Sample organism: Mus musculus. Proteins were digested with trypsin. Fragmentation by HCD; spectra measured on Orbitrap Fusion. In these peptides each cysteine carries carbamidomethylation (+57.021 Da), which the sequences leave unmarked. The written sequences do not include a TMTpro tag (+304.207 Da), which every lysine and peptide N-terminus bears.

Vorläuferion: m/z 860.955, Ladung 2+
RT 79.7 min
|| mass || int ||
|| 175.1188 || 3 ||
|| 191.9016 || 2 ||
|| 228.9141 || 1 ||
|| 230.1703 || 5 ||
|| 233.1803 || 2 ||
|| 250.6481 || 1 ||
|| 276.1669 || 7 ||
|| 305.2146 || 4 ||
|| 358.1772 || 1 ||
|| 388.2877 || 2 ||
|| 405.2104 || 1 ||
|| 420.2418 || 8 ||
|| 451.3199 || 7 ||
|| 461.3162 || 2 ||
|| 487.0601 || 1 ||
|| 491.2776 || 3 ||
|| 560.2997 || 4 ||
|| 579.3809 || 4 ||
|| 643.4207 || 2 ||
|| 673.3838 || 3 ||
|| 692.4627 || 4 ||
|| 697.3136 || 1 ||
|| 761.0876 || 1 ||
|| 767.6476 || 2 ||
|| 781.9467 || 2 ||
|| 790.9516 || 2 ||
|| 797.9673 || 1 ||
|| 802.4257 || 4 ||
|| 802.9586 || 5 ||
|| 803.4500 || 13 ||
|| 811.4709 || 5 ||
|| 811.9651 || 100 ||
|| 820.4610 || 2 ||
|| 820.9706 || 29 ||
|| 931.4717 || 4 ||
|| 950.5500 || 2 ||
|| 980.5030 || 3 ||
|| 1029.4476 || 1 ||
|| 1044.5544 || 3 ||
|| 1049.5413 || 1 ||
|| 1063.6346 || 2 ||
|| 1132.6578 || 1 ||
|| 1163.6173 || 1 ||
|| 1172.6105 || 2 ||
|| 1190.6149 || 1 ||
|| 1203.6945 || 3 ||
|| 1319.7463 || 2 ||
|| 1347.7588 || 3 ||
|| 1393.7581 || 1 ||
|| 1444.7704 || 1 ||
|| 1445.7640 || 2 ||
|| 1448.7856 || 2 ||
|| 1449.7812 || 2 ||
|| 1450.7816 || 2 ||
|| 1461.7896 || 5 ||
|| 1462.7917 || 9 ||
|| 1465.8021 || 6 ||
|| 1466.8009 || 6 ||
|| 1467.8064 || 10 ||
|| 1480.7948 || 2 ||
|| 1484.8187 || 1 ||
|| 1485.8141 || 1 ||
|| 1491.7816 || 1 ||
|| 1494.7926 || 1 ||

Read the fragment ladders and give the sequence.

Precursor at m/z 860.955 and 2+, hence neutral mass 1719.895 Da.

y series | from C-terminus | start H2O + H+ (19.018):
y1 451.3199: +432.3021 = K(+304.21)
y2 579.3809: +128.0610 = Q
y3 692.4627: +113.0818 = L/I
y5 950.5500: +258.0873 = maybe E + E
y6 1063.6346: +113.0846 = L/I
Whole peptide (MH+) minus the last y ion: 657.27 = a gap, not read here

b ions read from the N-terminal end; the starting point is a proton (1.007):
b1 420.2418: +419.2345 = D with the terminal +304.21
b2 491.2776: +71.0358 = A
b 1029.4476: +538.1700 = a gap, not read here
From the end of the b ladder to the whole peptide (MH+, less water): 673.44 = a gap, not read here

Given the precursor mass, the b ion at 491.2776 and the y ion at 1063.6346 break bonds that are 167.00 apart: S(+79.97)

Together the steps give DAS[Phospho]L<258.0873>LQK, with each open stretch written as its mass. L = Leu or Ile.

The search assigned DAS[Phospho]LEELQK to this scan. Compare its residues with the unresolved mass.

Gap 258.0873 -> EE (258.085)
Its calculated mass is 1719.894 Da, and the precursor gives 1719.895.

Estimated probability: 0.99
Explained peaks: whole tag (305.2146), b1 (420.2418), y1 (451.3199), b2 (491.2776), b3-H3PO4 (560.2997), y2 (579.3809), b4-H3PO4 (673.3838), y3 (692.4627), b5-H3PO4 (802.4257), prec-H3PO4++ (811.9651), b6-H3PO4 (931.4717), y5 (950.5500), b6 (1029.4476), b7-H3PO4 (1044.5544), y6 (1063.6346), y7-H3PO4 (1132.6578), b8-H3PO4 (1172.6105), y8-H3PO4 (1203.6945)